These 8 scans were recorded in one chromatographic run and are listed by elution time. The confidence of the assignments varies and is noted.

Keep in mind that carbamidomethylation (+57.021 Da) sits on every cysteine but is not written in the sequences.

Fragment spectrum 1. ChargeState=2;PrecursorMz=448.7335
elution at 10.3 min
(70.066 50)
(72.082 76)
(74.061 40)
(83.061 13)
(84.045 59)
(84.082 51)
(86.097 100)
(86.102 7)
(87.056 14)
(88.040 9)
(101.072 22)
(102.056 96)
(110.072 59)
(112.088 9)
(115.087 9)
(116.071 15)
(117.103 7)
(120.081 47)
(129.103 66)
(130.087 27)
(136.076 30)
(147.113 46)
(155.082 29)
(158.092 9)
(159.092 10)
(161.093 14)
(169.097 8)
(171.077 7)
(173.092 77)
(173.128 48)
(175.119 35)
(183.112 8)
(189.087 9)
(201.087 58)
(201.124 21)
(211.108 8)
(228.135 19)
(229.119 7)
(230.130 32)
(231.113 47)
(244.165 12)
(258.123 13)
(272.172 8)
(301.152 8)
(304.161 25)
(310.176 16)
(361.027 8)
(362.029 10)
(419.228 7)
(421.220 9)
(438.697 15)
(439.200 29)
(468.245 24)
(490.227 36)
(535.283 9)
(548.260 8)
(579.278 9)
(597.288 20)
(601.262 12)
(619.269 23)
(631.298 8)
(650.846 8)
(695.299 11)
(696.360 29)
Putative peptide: none found

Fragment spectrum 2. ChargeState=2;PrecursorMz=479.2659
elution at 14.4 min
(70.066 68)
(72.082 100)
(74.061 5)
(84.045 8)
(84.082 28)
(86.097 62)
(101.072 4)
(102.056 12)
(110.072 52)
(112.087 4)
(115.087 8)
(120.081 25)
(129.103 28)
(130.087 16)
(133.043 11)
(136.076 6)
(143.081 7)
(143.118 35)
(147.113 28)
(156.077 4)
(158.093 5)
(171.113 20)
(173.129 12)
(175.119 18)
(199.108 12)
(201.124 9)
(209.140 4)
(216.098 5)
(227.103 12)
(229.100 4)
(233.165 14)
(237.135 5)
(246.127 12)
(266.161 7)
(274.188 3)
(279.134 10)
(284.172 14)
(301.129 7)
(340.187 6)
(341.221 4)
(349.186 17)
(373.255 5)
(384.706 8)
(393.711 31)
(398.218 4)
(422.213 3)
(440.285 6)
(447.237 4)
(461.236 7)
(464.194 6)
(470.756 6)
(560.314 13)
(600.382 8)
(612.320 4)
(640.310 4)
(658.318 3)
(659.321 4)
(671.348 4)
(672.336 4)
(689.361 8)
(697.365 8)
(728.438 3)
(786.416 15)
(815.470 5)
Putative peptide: VAPELYHK isolated at M+1
Confidence: high
Elemental formula: C45H69N11O12
Explained peaks:
72.082,immonium V
70.066,immonium P
86.097,immonium L/I
110.072,immonium H
143.118,a2
393.711,y6 2+
147.113,y1
129.103,y1-H2O
84.082,immonium K-NH3
171.113,b2
130.087,y1-NH3
786.416,y6
284.172,y2
227.103,PE internal
199.108,PE-CO internal
102.056,immonium E
384.706,y6-H2O 2+
689.361,y5
84.045,immonium E-H2O
266.161,y2-H2O
301.129,YH internal
136.076,immonium Y
340.187,PEL internal
447.237,y3
640.310,PELYH internal
671.348,y5-H2O
672.336,y5-NH3

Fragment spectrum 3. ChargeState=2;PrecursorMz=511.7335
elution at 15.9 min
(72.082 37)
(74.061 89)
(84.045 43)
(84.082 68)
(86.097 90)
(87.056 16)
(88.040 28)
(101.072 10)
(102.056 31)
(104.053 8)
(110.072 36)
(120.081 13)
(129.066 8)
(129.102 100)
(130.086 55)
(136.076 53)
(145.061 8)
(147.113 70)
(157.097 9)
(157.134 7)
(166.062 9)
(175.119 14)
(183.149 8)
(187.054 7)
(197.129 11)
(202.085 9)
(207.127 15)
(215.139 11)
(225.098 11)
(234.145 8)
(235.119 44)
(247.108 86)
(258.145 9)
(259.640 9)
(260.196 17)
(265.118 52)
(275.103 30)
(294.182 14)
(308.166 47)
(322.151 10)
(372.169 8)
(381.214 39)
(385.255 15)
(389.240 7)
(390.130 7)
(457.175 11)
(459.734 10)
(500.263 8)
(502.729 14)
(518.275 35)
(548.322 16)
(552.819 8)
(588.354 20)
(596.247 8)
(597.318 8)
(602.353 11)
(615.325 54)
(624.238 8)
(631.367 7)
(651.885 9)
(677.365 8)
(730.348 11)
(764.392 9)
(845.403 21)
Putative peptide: EYDPHSFK
Confidence: high
Elemental formula: C47H63N11O15
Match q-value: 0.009
Explained peaks:
129.102,y1-H2O
147.113,y1
84.082,immonium K-NH3
130.086,y1-NH3
615.325,y5
136.076,immonium Y
265.118,a2
308.166,y5 2+
84.045,immonium E-H2O
381.214,y3
110.072,immonium H
518.275,y4
102.056,a1
275.103,b2-H2O
88.040,immonium D
294.182,y2
502.729,p-H2O 2+
120.081,immonium F
730.348,y6
322.151,PHS internal
259.640,y4 2+
624.238,b5-H2O
372.169,HSF internal
597.318,y5-H2O
500.263,y4-H2O
390.130,b3-H2O
Further peaks fit a co-eluting peptide: SGNSEYPIR (2+), giving b2 145.061, y1 175.119, y3 385.255, y4 548.322, y5 677.365, y6 764.392

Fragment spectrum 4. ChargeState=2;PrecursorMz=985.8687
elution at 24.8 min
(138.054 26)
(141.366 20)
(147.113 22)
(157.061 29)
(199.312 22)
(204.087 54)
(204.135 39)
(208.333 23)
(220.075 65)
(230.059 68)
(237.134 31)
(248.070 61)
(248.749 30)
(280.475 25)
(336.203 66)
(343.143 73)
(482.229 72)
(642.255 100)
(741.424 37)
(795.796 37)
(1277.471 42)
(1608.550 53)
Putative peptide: no confident match

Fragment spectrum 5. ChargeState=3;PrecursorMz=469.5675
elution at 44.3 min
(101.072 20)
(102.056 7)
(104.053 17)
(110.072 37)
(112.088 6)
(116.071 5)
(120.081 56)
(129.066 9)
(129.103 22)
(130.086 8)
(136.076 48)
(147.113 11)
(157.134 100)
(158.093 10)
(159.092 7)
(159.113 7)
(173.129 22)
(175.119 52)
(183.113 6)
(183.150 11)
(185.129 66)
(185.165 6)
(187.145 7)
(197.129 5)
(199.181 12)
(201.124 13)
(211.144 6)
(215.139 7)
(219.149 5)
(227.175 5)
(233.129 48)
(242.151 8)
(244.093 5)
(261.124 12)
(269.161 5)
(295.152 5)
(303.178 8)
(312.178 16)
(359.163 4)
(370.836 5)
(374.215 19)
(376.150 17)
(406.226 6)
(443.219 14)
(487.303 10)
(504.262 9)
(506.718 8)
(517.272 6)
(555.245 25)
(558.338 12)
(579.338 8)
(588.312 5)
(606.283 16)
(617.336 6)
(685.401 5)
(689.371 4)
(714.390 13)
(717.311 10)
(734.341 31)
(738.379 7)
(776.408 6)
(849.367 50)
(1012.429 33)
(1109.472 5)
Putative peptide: no confident match

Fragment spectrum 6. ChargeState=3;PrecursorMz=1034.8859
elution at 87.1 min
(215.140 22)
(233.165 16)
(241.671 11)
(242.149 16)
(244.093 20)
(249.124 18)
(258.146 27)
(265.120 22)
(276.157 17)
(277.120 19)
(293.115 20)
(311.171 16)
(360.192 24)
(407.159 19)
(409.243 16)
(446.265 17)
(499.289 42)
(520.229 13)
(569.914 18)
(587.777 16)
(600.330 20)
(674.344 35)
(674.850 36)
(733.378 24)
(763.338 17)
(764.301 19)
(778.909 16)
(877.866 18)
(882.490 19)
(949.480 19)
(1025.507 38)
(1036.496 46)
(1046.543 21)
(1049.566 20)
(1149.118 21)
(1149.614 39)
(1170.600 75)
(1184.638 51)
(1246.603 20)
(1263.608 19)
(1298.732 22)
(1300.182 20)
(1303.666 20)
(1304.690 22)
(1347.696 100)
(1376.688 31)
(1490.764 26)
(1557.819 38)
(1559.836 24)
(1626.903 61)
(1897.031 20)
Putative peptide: no reliable match

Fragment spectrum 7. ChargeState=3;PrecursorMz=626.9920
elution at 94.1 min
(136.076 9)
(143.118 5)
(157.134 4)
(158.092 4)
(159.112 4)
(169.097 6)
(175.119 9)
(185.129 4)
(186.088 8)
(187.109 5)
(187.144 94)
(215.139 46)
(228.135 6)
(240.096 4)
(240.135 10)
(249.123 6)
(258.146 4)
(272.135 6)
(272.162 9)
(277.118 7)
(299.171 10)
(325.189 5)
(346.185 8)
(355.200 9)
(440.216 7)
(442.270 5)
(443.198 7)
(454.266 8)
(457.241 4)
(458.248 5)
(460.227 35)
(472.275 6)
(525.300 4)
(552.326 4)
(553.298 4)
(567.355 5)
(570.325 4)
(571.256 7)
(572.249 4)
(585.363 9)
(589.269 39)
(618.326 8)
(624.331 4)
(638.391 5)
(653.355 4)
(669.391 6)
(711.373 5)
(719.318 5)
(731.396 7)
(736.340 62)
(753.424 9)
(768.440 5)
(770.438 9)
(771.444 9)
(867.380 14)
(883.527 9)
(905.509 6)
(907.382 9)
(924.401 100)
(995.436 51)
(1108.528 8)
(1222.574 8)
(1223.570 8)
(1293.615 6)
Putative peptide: no confident match

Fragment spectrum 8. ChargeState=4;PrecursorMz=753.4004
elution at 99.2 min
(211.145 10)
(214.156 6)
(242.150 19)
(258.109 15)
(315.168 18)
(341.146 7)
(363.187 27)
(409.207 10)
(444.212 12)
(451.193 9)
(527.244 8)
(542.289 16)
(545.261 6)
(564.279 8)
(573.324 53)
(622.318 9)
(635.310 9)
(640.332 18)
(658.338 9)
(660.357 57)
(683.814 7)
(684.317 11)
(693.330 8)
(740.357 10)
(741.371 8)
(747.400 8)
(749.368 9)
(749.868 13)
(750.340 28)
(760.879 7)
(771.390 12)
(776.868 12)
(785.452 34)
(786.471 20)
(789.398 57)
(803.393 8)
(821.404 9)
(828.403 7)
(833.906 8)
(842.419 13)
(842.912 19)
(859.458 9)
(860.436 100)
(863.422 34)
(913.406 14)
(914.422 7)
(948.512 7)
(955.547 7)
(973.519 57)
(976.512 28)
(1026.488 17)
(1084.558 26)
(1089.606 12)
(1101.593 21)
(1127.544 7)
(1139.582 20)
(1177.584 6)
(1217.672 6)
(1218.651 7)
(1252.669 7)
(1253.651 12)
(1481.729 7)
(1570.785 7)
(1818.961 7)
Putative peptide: unidentified

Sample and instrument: Digest: trypsin. Fragmentation used: HCD.